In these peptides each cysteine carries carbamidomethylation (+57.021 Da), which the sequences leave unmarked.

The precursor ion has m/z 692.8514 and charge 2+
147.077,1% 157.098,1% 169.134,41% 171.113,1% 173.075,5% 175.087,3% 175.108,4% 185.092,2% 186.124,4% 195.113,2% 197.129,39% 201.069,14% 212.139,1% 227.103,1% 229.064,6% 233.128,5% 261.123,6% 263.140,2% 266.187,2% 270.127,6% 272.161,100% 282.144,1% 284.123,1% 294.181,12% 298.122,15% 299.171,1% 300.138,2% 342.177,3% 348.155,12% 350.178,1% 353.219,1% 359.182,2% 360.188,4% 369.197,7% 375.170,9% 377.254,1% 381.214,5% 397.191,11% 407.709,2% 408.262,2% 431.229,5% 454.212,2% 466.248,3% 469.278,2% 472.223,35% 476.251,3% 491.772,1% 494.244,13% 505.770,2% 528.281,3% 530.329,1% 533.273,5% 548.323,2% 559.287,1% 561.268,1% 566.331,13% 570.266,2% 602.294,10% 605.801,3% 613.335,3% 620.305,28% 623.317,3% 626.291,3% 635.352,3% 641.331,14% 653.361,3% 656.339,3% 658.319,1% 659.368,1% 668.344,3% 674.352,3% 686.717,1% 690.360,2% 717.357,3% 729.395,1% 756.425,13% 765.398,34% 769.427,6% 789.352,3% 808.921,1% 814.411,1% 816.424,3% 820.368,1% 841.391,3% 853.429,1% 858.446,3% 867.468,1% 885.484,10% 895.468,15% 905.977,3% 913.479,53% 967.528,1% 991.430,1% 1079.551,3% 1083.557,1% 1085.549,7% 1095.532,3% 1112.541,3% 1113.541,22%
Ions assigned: 197.129 y2-H2O; 282.144 SPP internal; 294.181 PPV internal; 348.155 PYS internal; 350.178 b7-H2O(2+); 359.182 b7(2+); 375.170 y3; 381.214 SPPV internal; 407.709 b8(2+); 454.212 y4-H2O; 472.223 y4; 476.251 KPYS internal; 505.770 b10(2+); 533.273 b5; 602.294 b6-H2O; 620.305 b6; 641.331 PYSPPV internal; 668.344 y6; 717.357 b7; 765.398 y7; 814.411 b8; 885.484 a9; 895.468 b9-H2O; 913.479 b9; 1112.541 y10
Proposed sequence: SGKPYSPPVPCPV
Confidence in the match: 0.99
Elemental formula: C63H97N15O18S
Mass error: +1.9 ppm
Bonds covered: 7 of 12
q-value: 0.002

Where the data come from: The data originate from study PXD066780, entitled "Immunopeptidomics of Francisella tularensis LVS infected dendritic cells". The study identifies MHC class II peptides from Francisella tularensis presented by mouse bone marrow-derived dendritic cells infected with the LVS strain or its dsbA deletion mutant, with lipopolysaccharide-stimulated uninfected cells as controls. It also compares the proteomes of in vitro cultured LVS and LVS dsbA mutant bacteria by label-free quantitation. The peptides were not produced by a protease digestion step. Instrument: Q Exactive.